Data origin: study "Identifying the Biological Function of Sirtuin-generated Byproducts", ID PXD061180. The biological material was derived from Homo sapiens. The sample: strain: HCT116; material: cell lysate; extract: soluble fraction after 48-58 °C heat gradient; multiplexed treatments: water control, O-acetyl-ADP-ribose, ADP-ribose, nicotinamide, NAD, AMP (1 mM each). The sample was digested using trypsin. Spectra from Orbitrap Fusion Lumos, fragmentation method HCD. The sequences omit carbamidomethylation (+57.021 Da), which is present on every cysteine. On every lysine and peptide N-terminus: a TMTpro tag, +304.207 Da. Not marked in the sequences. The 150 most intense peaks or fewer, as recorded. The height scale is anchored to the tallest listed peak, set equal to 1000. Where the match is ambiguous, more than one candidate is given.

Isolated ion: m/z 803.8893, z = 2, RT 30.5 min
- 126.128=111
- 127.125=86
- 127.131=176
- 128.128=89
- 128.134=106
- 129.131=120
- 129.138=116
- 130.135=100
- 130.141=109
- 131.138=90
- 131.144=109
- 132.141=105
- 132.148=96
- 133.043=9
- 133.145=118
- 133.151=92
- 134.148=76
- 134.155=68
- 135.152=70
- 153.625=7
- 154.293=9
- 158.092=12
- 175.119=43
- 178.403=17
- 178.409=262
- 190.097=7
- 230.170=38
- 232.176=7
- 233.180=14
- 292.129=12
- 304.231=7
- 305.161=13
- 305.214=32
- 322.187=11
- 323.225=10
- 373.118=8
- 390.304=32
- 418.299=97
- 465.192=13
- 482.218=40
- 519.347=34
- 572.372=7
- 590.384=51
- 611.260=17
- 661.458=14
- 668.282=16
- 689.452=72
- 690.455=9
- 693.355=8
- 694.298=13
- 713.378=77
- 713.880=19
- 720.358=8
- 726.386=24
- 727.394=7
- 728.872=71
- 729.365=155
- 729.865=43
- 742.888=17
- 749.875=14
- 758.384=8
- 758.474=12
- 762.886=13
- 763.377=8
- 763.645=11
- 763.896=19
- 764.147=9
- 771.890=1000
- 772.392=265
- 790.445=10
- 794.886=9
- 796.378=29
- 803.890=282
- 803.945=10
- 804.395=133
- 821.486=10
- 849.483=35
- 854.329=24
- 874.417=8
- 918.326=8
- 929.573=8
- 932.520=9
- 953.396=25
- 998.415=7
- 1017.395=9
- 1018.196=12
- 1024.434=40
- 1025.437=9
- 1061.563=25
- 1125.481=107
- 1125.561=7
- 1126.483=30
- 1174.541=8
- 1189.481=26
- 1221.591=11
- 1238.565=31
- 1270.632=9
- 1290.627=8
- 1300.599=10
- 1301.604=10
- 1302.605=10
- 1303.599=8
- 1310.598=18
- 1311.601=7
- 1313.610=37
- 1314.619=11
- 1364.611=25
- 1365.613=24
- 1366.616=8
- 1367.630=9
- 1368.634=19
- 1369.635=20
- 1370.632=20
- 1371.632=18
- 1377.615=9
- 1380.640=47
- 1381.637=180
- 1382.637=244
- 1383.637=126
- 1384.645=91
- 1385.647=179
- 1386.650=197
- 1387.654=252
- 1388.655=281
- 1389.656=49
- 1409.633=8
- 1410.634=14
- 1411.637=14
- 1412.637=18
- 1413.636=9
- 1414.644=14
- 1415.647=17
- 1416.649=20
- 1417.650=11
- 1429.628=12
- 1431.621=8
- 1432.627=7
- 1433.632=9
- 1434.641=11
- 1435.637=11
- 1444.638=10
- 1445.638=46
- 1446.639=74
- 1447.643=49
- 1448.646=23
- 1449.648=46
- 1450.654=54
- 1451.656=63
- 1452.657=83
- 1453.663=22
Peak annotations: precursor-CH4SO 2+ at 771.89 | precursor 2+ at 803.89 | precursor-CH4SO 2+ 13C at 772.39 | tag reporter at 127.13 | precursor 2+ 13C at 804.40 | tag reporter at 129.13 | tag reporter at 133.15 | tag reporter at 129.14 | tag reporter at 126.13 | tag reporter at 130.14 | tag reporter at 131.14 | y9-CH4SO at 1125.48 | tag reporter at 128.13 | tag reporter at 132.14 | tag reporter at 130.14 | b1 at 418.30 | tag reporter at 132.15 | tag reporter at 133.15 | tag reporter at 131.14 | tag reporter at 128.13 | tag reporter at 127.13 | tag reporter at 134.15 | b4 at 689.45 | tag reporter at 135.15 | tag reporter at 134.16 | b3 at 590.38 | y1 at 175.12 | y3 at 482.22 | y8-CH4SO at 1024.43 | b5 at 849.48 | b2 at 519.35 | a1 at 390.30 | intact tag at 305.21 | y9-CH4SO 13C at 1126.48 | y9 at 1189.48 | y7-CH4SO at 953.40 | b7-CH4SO at 1061.56 | y6-CH4SO at 854.33 | b9-H2O 13C2 at 1416.65 | y4 at 611.26 | b9-H2O 13C at 1415.65 | b9-H2O at 1414.64 | a4 at 661.46 | y3-NH3 at 465.19 | y2-NH3 at 305.16 | y5-CH4SO at 694.30 | y1-NH3 at 158.09 | y2 at 322.19 | b9-H2O 13C3 at 1417.65 | b8-CH4SO at 1221.59 | a5 at 821.49 | precursor-H2O 2+ at 794.89 | b4 13C at 690.46 | y7 at 1017.40 | immonium C(cam) at 133.04 | y8-CH4SO 13C at 1025.44 | b6-CH4SO at 932.52 | y6 at 918.33 | b7 at 1125.56 | b3-H2O at 572.37
ID: LTAVCM(ox)ECFR, probability 90%
Mods: oxidation on M6; Bond coverage: 9 of 9; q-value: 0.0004; Source protein: Thymidine kinase, cytosolic (TK1, P04183); Measured neutral mass: 1605.764 Da; Stretches of unproven order: none